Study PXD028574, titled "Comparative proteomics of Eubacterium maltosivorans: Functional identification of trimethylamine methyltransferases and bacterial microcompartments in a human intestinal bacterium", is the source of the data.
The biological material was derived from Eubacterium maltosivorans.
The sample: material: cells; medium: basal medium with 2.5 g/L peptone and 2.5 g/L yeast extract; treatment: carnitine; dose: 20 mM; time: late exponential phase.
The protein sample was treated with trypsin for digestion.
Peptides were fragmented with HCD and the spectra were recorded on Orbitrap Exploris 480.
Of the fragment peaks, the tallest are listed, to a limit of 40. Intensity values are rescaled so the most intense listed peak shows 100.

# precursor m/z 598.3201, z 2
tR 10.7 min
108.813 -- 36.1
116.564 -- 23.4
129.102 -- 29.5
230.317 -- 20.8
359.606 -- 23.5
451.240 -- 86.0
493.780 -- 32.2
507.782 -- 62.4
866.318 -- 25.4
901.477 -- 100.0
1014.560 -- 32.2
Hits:
#1 KLRSEGTELY (prob. 0.60)
Measured neutral mass: 1194.626 Da
Fragment ions:
m/z 901.477: b8
m/z 451.240: b8²⁺
m/z 507.782: b9²⁺
m/z 1014.560: b9